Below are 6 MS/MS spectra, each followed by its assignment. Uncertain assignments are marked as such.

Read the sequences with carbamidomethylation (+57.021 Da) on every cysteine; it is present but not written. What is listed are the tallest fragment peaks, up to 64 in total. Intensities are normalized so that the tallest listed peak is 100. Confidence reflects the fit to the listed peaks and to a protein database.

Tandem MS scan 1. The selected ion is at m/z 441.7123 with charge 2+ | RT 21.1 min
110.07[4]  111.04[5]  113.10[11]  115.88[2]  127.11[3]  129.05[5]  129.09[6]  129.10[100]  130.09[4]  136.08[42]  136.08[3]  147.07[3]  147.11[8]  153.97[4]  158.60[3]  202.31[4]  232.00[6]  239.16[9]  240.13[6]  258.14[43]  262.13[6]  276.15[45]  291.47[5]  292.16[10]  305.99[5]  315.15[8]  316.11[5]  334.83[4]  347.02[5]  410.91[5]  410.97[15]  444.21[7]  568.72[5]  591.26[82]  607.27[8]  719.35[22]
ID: YKAEDEK
Confidence: 70%
Precursor neutral mass: 881.410 Da
Peak identities:
129.10 y1-18
130.09 y1-17
136.08 Y immonium
147.11 y1
258.14 y2-18
276.15 y2
292.16 b2
316.11 int(AED)
444.21 int(KAED)
591.26 y5
607.27 b5
719.35 y6

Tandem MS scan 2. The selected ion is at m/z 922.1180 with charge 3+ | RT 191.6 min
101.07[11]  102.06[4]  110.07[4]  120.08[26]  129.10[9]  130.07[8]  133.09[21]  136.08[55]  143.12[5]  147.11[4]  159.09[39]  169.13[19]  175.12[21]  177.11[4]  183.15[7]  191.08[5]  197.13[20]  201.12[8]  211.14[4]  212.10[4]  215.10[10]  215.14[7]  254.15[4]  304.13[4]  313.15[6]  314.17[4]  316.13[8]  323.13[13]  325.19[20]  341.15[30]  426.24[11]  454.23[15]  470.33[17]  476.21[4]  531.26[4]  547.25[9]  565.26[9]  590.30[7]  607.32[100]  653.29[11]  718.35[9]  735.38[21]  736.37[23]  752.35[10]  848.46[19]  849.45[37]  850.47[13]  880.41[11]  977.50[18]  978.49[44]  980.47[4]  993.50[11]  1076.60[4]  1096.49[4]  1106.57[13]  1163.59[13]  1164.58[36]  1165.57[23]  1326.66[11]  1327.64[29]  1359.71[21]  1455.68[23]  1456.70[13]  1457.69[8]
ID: ASYSGVSLFSNPVQYWEIQ[Deamidated]PSTFR
Confidence: 85%
Theoretical neutral mass: 2763.3180 Da
Intensity explained: 57%
Protein match: Decorin (DCN, P07585)
Protein positions: 322-345
Precursor neutral mass: 2763.332 Da
Peak identities:
101.07 Q immonium
102.06 E immonium
120.08 F immonium
136.08 Y immonium
159.09 W immonium
169.13 int(PV-28)
175.12 y1
197.13 int(PV)
201.12 int(SL)
212.10 int(NP)
304.13 b3-18
316.13 int(WE)
325.19 int(PVQ)
547.25 b6-18
565.26 b6
590.30 y5-17
607.32 y5
718.35 y6-18
736.37 y6
849.45 y7
978.49 y8
1096.49 b11-17
1164.58 y9
1327.64 y10
1455.68 y11

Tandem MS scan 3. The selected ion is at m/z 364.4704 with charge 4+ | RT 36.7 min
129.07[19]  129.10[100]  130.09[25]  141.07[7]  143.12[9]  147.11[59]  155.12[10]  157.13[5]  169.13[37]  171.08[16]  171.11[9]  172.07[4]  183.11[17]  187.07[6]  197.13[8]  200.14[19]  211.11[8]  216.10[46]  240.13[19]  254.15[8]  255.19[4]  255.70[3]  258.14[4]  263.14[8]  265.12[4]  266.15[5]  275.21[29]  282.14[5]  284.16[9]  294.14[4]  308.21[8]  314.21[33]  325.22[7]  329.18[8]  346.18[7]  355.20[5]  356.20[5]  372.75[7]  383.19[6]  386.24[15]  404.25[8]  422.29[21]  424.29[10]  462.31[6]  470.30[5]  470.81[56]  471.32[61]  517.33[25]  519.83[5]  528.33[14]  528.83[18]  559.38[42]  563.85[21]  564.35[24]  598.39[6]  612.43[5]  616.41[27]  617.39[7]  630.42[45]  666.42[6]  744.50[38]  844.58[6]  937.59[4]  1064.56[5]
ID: TNLADPVKVIEKK
Confidence: 99%
Theoretical neutral mass: 1453.8504 Da
Intensity explained: 70%
Protein match: Dehydrogenase/reductase SDR family member 9 (DHRS9, Q9BPW9)
Protein positions: 211-223
Precursor neutral mass: 1453.852 Da
Peak identities:
129.10 y1-18
130.09 y1-17
147.11 y1
169.13 int(PV-28)
187.07 int(AD)
197.13 int(PV)
216.10 b2
240.13 int(EK-18)
258.14 int(EK)
275.21 y2
314.21 y8^3
325.22 int(PVK)
329.18 b3
372.75 y6^2
383.19 b4-17
386.24 y3-18
404.25 y3
422.29 y7^2
424.29 int(PVKV)
470.30 int(KVIE)
470.81 y8^2
471.32 y8^2 iso1
517.33 y4
528.33 y9^2
528.83 y9^2 iso1
563.85 y10^2
564.35 y10^2 iso1
598.39 y5-18
616.41 y5
666.42 int(PVKVIE)
744.50 y6

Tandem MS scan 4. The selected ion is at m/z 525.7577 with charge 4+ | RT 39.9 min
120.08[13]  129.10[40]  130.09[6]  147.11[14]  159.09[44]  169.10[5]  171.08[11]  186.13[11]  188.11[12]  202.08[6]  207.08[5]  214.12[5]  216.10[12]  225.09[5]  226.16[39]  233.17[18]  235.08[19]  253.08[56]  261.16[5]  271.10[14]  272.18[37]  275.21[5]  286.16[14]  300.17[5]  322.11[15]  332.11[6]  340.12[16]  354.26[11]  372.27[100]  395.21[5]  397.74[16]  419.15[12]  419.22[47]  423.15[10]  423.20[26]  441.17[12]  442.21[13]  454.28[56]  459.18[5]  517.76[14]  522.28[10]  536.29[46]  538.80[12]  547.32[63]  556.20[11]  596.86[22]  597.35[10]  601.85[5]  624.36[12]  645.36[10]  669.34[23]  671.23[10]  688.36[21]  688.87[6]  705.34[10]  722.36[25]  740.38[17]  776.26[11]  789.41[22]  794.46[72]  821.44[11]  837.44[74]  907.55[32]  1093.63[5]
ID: [Acetyl]-ESGTDDFNVWIGLHDPKK
Confidence: 90%
Theoretical neutral mass: 2098.9960 Da
Intensity explained: 43%
Protein match: Lithostathine-1-alpha (REG1A, P05451)
Protein positions: 90-107
Precursor neutral mass: 2099.002 Da
Peak identities:
120.08 F immonium
129.10 y1-18
130.09 y1-17
147.11 y1
159.09 W immonium
275.21 y2
332.11 int(TDD)
354.26 y3-18
372.27 y3
397.74 y7^2
423.20 int(GLHD)
454.28 y8^2
538.80 y9-17^2
547.32 y9^2
596.86 y10^2
624.36 y5
645.36 y11-17^2
794.46 y7
907.55 y8
1093.63 y9

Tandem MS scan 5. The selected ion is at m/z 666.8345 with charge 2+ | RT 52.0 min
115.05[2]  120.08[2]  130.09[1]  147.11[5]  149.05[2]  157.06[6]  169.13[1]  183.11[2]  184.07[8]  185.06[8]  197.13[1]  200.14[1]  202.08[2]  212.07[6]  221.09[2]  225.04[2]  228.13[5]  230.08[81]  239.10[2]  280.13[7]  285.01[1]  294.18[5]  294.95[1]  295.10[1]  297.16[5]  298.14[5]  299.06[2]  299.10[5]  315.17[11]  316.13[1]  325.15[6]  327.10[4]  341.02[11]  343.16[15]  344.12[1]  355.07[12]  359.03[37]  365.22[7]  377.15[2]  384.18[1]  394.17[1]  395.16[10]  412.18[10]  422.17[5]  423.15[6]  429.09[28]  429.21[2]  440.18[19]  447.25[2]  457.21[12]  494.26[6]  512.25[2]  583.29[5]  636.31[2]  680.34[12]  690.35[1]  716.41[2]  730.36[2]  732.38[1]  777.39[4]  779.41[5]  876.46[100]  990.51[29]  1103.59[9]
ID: NN[Deamidated]LNPVWEAFK
Confidence: 85%
Competing matches: N[Deamidated]NLNPVWEAFK, 15%
Theoretical neutral mass: 1331.6510 Da
Intensity explained: 64%
Protein match: Copine-7 (CPNE7, Q9UBL6)
Protein positions: 276-286
Precursor neutral mass: 1331.654 Da
Peak identities (first sequence):
120.08 F immonium
130.09 y1-17
147.11 y1
169.13 int(PV-28)
197.13 int(PV)
200.14 int(LN-28)
202.08 a2
212.07 b2-18
228.13 int(LN)
230.08 b2
294.18 y2
315.17 a3
316.13 int(WE)
325.15 b3-18
343.16 b3
365.22 y3
429.21 a4
440.18 b4-17
457.21 b4
494.26 y4
512.25 int(PVWE)
583.29 int(PVWEA)
680.34 y5
730.36 int(PVWEAF)
779.41 y6
876.46 y7
990.51 y8
1103.59 y9

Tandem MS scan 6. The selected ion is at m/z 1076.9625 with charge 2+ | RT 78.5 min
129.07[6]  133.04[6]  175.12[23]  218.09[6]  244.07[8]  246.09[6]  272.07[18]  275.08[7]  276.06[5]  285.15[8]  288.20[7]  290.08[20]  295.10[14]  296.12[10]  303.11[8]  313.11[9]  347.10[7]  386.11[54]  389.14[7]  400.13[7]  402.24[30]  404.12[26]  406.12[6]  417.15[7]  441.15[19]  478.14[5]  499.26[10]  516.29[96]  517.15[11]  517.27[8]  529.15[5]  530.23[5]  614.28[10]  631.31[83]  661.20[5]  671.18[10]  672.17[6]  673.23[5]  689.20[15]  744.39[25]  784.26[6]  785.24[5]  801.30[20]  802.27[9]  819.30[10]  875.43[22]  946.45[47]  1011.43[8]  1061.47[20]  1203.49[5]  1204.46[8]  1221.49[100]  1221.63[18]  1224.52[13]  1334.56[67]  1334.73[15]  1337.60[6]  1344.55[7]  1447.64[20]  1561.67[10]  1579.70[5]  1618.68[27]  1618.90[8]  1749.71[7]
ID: ECNMGNLICDAMIN[Deamidated]NNLR
Confidence: 90%
Competing matches: ECNMGNLICDAMINN[Deamidated]NLR, 10%
Theoretical neutral mass: 2151.9170 Da
Intensity explained: 52%
Protein match: 5'-nucleotidase (NT5E, P21589)
Protein positions: 357-374
Precursor neutral mass: 2151.910 Da
Peak identities (first sequence):
133.04 C(cam) immonium
175.12 y1
218.09 int(NM-28)
246.09 int(NM)
272.07 b2-18
275.08 int(CN)
276.06 int(CD)
285.15 int(GNL)
288.20 y2
290.08 b2
303.11 int(NMG)
347.10 int(CDA)
386.11 b3-18
389.14 int(ICD)
402.24 y3
404.12 b3
406.12 int(CNM)
417.15 int(NMGN)
478.14 int(CDAM)
499.26 y4-17
516.29 y4
517.15 b4-18
614.28 y5-17
631.31 y5
689.20 b6-17
744.39 y6
801.30 b7-18
819.30 b7
875.43 y7

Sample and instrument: Species sampled: Homo sapiens. The protease here was trypsin. These are HCD spectra.